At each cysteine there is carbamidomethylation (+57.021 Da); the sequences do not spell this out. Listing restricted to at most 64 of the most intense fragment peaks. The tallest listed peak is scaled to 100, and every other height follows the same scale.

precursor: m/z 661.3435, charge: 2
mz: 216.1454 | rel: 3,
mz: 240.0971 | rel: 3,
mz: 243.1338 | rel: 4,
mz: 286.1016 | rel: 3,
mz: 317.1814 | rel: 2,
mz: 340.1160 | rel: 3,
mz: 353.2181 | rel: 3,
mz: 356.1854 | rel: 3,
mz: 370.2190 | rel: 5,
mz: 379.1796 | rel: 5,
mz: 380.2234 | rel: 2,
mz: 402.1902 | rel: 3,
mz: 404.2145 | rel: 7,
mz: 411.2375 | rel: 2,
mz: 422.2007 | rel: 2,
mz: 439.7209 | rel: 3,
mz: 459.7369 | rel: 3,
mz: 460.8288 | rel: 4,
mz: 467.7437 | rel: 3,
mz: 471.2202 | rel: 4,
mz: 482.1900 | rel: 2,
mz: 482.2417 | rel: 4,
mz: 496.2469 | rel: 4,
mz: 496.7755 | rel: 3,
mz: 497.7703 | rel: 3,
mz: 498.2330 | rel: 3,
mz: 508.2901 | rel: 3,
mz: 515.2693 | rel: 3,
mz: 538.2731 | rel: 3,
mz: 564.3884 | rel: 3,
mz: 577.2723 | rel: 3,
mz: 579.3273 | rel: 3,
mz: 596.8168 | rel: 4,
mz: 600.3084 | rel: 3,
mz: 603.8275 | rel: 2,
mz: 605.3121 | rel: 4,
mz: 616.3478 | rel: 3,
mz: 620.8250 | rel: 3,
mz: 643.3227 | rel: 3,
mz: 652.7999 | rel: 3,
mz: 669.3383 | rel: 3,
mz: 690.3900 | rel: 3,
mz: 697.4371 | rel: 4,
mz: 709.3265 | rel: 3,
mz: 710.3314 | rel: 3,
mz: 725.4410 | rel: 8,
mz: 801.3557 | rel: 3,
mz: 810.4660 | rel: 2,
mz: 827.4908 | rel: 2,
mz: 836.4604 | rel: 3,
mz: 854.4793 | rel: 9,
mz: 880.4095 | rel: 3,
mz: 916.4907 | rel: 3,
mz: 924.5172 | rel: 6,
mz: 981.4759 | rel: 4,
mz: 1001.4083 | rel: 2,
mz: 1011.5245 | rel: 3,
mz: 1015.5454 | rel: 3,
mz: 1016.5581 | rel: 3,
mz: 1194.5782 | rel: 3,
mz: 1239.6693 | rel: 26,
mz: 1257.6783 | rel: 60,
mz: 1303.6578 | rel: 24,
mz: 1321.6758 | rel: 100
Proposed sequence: EIVNRIESSM(ox)K
Assignment confidence: 0.90
Mods: oxidation on M10 | Elemental formula: C54H96N16O20S | Precursor error: +1.3 ppm | Matched intensity: 37% | Bonds covered: 5 of 10 | Protein match: ATP synthase subunit d, mitochondrial (atp7, O94390) | Location: 68-78
Marked peaks:
mz: 216.1454 | rel: 3 | id: unknown,
mz: 240.0971 | rel: 3 | id: unknown,
mz: 243.1338 | rel: 4 | id: b(2),
mz: 286.1016 | rel: 3 | id: unknown,
mz: 317.1814 | rel: 2 | id: y(3)-CH4SO,
mz: 340.1160 | rel: 3 | id: unknown,
mz: 353.2181 | rel: 3 | id: unknown,
mz: 356.1854 | rel: 3 | id: unknown,
mz: 370.2190 | rel: 5 | id: unknown,
mz: 379.1796 | rel: 5 | id: unknown,
mz: 380.2234 | rel: 2 | id: unknown,
mz: 402.1902 | rel: 3 | id: unknown,
mz: 404.2145 | rel: 7 | id: y(4)-CH4SO,
mz: 411.2375 | rel: 2 | id: unknown,
mz: 422.2007 | rel: 2 | id: unknown,
mz: 439.7209 | rel: 3 | id: unknown,
mz: 459.7369 | rel: 3 | id: unknown,
mz: 460.8288 | rel: 4 | id: unknown,
mz: 467.7437 | rel: 3 | id: unknown,
mz: 471.2202 | rel: 4 | id: unknown,
mz: 482.1900 | rel: 2 | id: unknown,
mz: 482.2417 | rel: 4 | id: unknown,
mz: 496.2469 | rel: 4 | id: unknown,
mz: 496.7755 | rel: 3 | id: unknown,
mz: 497.7703 | rel: 3 | id: unknown,
mz: 498.2330 | rel: 3 | id: unknown,
mz: 508.2901 | rel: 3 | id: unknown,
mz: 515.2693 | rel: 3 | id: unknown,
mz: 538.2731 | rel: 3 | id: unknown,
mz: 564.3884 | rel: 3 | id: unknown,
mz: 577.2723 | rel: 3 | id: unknown,
mz: 579.3273 | rel: 3 | id: unknown,
mz: 596.8168 | rel: 4 | id: y(10)++,
mz: 600.3084 | rel: 3 | id: unknown,
mz: 603.8275 | rel: 2 | id: unknown,
mz: 605.3121 | rel: 4 | id: unknown,
mz: 616.3478 | rel: 3 | id: unknown,
mz: 620.8250 | rel: 3 | id: unknown,
mz: 643.3227 | rel: 3 | id: unknown,
mz: 652.7999 | rel: 3 | id: unknown,
mz: 669.3383 | rel: 3 | id: unknown,
mz: 690.3900 | rel: 3 | id: unknown,
mz: 697.4371 | rel: 4 | id: a(6),
mz: 709.3265 | rel: 3 | id: unknown,
mz: 710.3314 | rel: 3 | id: y(6),
mz: 725.4410 | rel: 8 | id: b(6),
mz: 801.3557 | rel: 3 | id: unknown,
mz: 810.4660 | rel: 2 | id: unknown,
mz: 827.4908 | rel: 2 | id: unknown,
mz: 836.4604 | rel: 3 | id: b(7)-H2O,
mz: 854.4793 | rel: 9 | id: b(7),
mz: 880.4095 | rel: 3 | id: unknown,
mz: 916.4907 | rel: 3 | id: unknown,
mz: 924.5172 | rel: 6 | id: unknown,
mz: 981.4759 | rel: 4 | id: unknown,
mz: 1001.4083 | rel: 2 | id: unknown,
mz: 1011.5245 | rel: 3 | id: b(9)-NH3,
mz: 1015.5454 | rel: 3 | id: y(9)-CH4SO,
mz: 1016.5581 | rel: 3 | id: unknown,
mz: 1194.5782 | rel: 3 | id: unknown,
mz: 1239.6693 | rel: 26 | id: unknown,
mz: 1257.6783 | rel: 60 | id: unknown,
mz: 1303.6578 | rel: 24 | id: unknown,
mz: 1321.6758 | rel: 100 | id: precursor

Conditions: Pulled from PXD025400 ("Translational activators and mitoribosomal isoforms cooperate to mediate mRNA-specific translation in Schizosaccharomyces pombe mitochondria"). Material from Schizosaccharomyces pombe 927 was analysed. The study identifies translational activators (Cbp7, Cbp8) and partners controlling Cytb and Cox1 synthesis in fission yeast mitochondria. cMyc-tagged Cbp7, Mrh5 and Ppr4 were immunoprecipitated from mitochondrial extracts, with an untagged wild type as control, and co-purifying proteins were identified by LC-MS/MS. Sample details: material: mitochondria; extract: anti-cMyc immunoprecipitate. The protease here was trypsin. The mass spectrometer used for acquisition was timsTOF Pro.